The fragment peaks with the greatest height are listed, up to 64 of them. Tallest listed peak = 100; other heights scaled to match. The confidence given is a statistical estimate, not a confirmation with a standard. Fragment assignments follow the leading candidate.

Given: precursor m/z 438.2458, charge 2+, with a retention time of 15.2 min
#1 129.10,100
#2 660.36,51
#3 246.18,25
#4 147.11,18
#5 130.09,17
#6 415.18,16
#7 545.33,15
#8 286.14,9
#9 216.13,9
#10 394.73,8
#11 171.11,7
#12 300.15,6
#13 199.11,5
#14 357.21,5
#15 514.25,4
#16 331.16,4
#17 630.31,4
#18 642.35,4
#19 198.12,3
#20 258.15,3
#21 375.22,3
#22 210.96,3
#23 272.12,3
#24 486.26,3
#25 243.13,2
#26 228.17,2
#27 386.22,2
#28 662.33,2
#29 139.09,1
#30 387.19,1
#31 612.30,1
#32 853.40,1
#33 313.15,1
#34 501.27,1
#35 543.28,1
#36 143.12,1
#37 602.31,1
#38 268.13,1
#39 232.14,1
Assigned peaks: y1 147.11; y2 246.18; y3 375.22; y5 545.33; y6 660.36; y7^2+ 394.73; b2 216.13; b3 331.16; b5 501.27; b6 630.31; y1-H2O 129.10; y2-H2O 228.17; y3-H2O 357.21; y6-H2O 642.35; y7-NH3^2+ 386.22; b2-H2O 198.12; b2-NH3 199.11; b3-H2O 313.15; b6-H2O 612.30; a6 602.31; int. GL-CO 143.12; int. GL 171.11; int. LE 243.13; int. DGL 286.14; int. GLE 300.15; int. DGLE 415.18
Interpretation: SKDGLEVK (99%)
Formula: C37H66N10O14; Explained intensity: 88%; Bond coverage: 6 of 7; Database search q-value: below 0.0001; Species: Brucella abortus; Order taken from the database: G4-L5

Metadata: The material is from Brucella abortus. Conditions of this sample: strain: 104-M; material: cells. Protease for the digest: trypsin. The data come from Q Exactive.